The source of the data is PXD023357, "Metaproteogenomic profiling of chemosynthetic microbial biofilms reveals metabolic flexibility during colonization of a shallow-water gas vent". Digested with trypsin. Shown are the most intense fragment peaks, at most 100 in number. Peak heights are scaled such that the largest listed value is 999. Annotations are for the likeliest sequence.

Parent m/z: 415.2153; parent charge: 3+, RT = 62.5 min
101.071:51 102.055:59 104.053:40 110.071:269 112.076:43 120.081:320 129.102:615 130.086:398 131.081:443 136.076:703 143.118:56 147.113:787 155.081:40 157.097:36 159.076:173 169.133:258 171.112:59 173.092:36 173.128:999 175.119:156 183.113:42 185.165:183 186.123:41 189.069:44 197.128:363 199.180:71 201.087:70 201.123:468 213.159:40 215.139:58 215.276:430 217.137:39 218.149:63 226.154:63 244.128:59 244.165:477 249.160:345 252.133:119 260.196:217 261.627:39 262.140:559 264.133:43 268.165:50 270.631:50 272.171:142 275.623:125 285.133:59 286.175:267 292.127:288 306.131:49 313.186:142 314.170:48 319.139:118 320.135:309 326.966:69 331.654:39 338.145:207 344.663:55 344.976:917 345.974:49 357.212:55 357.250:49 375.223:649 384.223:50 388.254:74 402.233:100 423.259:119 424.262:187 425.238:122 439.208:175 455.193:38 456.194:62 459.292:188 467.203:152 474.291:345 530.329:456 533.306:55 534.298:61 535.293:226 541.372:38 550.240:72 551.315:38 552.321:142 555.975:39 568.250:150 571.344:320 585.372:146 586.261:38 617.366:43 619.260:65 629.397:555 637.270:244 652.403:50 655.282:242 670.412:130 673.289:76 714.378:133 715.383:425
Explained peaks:
147.113  y1 +K
262.140  y2 +D
375.223  y3 +L
474.291  y4 +V
571.344  y5 +P
286.175  y5++
201.087  b2 +EA
338.145  b3 +H
586.261  b5 +FT
673.289  b6 +S
129.102  y1-H2O
130.086  y1-NH3
244.128  y2-H2O
357.212  y3-H2O
320.135  b3-H2O
467.203  b4-H2O
568.250  b5-H2O
655.282  b6-H2O
102.055  a1
173.092  a2
425.238  int(PVLD)
110.071  immonium H
120.081  immonium F
Top hit: EAHFTSPVLDK [0.99]
Share of listed intensity explained: 33%
Bond coverage: 8 of 10
Neutral mass: 1242.624 Da
Order not fixed by the main ion series: E1-A2, F4-T5